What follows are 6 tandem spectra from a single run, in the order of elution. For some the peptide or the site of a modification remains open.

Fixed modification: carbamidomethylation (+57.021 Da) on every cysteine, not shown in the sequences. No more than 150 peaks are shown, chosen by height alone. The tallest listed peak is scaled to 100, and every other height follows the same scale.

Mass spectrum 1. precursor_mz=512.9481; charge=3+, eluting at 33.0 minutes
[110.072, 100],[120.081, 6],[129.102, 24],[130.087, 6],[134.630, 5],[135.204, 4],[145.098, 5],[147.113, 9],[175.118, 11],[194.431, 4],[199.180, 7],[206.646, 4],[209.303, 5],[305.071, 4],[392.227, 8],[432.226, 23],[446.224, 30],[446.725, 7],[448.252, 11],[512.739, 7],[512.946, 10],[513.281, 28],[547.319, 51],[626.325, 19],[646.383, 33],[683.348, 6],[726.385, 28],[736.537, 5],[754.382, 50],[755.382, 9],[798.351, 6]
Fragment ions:
imm H	110.072
y1	175.118
y7++	392.227
b8++	446.224
b8++ M+1	446.725
y4	448.252
precursor+++	512.946
y5	547.319
b5	626.325
y6	646.383
b6	683.348
a7	726.385
b7	754.382
b7 M+1	755.382
Leading candidate: (ac)-RLAQDGAHVVVSSR
Assignment confidence: 0.80
Other possibilities: none close

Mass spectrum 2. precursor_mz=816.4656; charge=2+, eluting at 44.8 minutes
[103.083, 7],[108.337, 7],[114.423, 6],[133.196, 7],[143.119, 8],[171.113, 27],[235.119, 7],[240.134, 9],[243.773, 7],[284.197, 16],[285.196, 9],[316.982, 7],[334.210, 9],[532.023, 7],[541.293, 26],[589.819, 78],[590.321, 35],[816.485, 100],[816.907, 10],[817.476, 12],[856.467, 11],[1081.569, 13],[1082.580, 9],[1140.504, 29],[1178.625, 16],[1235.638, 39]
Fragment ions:
a2	143.119
b2	171.113
b3	284.197
y11++	541.293
y12++	589.819
y12++ M+1	590.321
y8	856.467
y11	1081.569
y11 M+1	1082.580
y12	1178.625
y13	1235.638
Leading candidate: AVLLGPPGAGK(ac)GTQAPR
Assignment confidence: 0.35
Other possibilities: none close

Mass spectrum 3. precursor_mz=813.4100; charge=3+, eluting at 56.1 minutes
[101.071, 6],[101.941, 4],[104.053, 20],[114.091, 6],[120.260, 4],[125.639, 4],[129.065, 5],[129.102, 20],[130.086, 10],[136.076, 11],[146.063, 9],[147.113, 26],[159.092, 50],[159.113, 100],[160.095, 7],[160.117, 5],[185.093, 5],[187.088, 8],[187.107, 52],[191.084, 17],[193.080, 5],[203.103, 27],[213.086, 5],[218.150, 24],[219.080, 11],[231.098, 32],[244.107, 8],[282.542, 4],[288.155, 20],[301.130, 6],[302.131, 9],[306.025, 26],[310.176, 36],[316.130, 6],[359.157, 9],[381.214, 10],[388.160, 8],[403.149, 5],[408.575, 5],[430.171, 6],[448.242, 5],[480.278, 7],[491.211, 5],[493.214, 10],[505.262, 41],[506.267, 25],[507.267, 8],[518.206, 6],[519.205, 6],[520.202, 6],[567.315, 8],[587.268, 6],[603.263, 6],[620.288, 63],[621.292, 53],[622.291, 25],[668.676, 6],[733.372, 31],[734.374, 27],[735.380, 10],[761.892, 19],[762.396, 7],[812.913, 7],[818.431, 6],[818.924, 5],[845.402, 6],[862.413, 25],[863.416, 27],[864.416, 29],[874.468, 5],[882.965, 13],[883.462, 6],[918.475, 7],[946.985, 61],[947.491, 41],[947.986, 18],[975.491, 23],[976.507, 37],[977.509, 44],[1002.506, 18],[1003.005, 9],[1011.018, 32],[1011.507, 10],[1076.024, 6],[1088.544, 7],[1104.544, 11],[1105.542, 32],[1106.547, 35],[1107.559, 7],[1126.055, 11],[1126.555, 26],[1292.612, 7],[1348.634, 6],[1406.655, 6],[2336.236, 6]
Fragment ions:
imm Q	101.071
y1-H2O	129.102
y1-NH3	130.086
imm Y	136.076
y1	147.113
a2	159.113
a2 M+1	160.117
b2	187.107
b3	288.155
y2	310.176
internal TEQ	359.157
y3	381.214
y4	480.278
y5	567.315
y13++	761.892
y13++ M+1	762.396
y14++	818.431
y15++	882.965
y15++ M+1	883.462
y16++	918.475
y17++	946.985
y17++ M+1	947.491
y17++ M+2	947.986
y18-NH3++	1002.506
y18-NH3++ M+1	1003.005
y18++	1011.018
y20++	1126.055
y20++ M+1	1126.555
Leading candidate: SVTEQGAELSNEERNLLSVAYK picked at isotope +1
Assignment confidence: 0.50
Other possibilities: SVTEQ(deam)GAELSNEERNLLSVAYK (confidence 0.20)

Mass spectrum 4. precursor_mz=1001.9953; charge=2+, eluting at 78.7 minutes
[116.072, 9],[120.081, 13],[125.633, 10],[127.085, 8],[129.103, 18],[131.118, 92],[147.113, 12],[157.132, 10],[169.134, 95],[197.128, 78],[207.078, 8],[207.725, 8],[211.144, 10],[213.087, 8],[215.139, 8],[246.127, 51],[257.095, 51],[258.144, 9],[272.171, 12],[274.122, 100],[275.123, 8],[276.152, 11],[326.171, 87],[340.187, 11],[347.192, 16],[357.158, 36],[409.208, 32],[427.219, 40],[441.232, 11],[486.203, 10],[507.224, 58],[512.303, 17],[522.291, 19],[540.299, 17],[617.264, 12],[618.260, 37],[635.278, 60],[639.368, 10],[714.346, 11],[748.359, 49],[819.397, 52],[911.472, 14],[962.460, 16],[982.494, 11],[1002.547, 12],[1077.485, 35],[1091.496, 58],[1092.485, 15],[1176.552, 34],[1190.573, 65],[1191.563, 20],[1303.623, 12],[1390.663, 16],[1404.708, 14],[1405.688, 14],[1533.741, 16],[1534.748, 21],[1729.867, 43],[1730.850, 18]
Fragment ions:
y1-H2O	129.103
y1	147.113
internal PV-CO	169.134
internal PV	197.128
internal TL	215.139
a2	246.127
y2-H2O	258.144
b2	274.122
b2 M+1	275.123
y2	276.152
internal PVE	326.171
y3	347.192
internal CPV	357.158
internal PVET	427.219
internal CPVE	486.203
y4	507.224
internal PVETL	540.299
y5-H2O	617.264
y5-NH3	618.260
y5	635.278
internal PVETLV	639.368
y6	748.359
y7	819.397
y8	962.460
y9	1091.496
y10	1190.573
y12	1404.708
y13	1533.741
y13 M+1	1534.748
y15	1729.867
Leading candidate: ICPVETLVEE(me)AIQCAEK
Assignment confidence: 0.85
Other possibilities: none close
Modifications: methylation on E10
Monoisotopic mass: 2001.9751 Da
Mass error: +0.5 ppm
Protein: Enoyl-CoA hydratase, mitochondrial (ECHS1, P30084)
Residues the ladder does not order: I1-C2, P3-V4, T6-L7

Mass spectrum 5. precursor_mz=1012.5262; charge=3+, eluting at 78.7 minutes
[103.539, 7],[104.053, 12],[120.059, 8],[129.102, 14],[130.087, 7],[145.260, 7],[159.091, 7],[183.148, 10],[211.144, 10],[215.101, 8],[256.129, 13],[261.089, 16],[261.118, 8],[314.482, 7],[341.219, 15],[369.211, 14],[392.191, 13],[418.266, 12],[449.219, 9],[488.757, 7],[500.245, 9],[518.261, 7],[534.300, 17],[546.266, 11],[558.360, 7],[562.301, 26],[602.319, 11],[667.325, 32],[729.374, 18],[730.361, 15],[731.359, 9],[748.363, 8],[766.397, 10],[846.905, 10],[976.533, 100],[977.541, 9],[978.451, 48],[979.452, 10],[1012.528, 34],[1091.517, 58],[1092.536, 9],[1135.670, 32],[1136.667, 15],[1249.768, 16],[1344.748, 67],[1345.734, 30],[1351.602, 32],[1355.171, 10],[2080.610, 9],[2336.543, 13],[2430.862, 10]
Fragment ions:
imm M	104.053
y1-H2O	129.102
y1-NH3	130.087
internal LP-CO	183.148
internal LP	211.144
internal PTG	256.129
internal ME	261.089
internal LNL	341.219
internal LPTG	369.211
b3	392.191
b4	449.219
a5	534.300
b10++	546.266
b5	562.301
internal PIVYE	602.319
y5	667.325
y6	766.397
y8	976.533
y8 M+1	977.541
b9	978.451
b9 M+1	979.452
precursor+++	1012.528
b10	1091.517
y12	1344.748
b12	1351.602
Leading candidate: (+26)-HVEGLSEEAIMELNLPTGIPIVYELDK
Assignment confidence: 0.40
Other possibilities: none close

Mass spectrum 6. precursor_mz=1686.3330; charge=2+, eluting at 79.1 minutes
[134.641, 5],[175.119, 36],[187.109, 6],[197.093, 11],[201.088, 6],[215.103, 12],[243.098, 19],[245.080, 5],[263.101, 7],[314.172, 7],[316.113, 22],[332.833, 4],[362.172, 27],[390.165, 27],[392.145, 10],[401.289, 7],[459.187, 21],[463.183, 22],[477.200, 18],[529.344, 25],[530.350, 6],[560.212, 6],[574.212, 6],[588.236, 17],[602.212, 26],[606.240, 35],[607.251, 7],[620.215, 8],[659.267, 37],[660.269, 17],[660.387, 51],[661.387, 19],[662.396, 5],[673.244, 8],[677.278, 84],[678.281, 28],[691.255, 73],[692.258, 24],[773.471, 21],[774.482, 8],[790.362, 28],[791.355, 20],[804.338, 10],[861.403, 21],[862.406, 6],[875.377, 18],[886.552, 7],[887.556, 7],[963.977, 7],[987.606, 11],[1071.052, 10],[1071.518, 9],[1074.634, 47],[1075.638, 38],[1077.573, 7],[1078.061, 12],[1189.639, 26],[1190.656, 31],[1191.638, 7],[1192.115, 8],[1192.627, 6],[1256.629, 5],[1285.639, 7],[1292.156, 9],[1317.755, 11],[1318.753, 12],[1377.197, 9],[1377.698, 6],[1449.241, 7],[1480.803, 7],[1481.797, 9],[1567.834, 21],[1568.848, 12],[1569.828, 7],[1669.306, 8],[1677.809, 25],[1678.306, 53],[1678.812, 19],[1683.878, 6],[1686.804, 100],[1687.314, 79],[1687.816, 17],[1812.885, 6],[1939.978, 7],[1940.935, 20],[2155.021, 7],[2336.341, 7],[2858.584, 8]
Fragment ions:
y1	175.119
a2	187.109
b2-H2O	197.093
internal EA	201.088
b2	215.103
internal FD	263.101
internal EAI	314.172
internal DEA	316.113
b3	362.172
internal FDE	392.145
y3	401.289
b4-H2O	459.187
internal AFDE	463.183
b4	477.200
y4	529.344
y4 M+1	530.350
b5-H2O	588.236
b5	606.240
b6-H2O	659.267
b6-H2O M+1	660.269
y5	660.387
y5 M+1	661.387
y5 M+2	662.396
b6	677.278
b6 M+1	678.281
y6	773.471
b7	790.362
b8	861.403
b8 M+1	862.406
y7	886.552
y7 M+1	887.556
y8	987.606
y9	1074.634
y9 M+1	1075.638
y18++	1077.573
y10	1189.639
y20++	1191.638
y11	1317.755
y11 M+1	1318.753
y12	1480.803
y12 M+1	1481.797
y13	1567.834
y13 M+1	1568.848
precursor-NH3++	1677.809
precursor-NH3++ M+1	1678.306
precursor-NH3++ M+2	1678.812
y16	1939.978
Leading candidate: (ac)-TAFDEAIAELDTLNEESYKDSTLIMQLLR
Assignment confidence: 0.90
Other possibilities: none close
Modifications: acetylation on the N-terminus
Monoisotopic mass: 3370.6490 Da
Mass error: +0.7 ppm
Protein: 14-3-3 protein beta/alpha (YWHAB, P31946)
Residues the ladder does not order: T1-A2, L10-D11, T12-L13, N14-E16

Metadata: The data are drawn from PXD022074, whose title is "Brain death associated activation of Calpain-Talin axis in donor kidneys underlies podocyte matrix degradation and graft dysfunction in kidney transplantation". The biological material was derived from Homo sapiens. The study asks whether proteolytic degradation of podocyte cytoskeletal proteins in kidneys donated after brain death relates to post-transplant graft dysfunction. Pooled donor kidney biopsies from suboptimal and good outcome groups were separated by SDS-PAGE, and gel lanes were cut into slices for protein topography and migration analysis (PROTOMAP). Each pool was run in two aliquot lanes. Sample conditions: run type: fraction series; material: kidney cortex biopsy, pooled; fraction: gel slice 18. Peptides were produced with trypsin as the protease. Spectra were acquired on Q Exactive HF.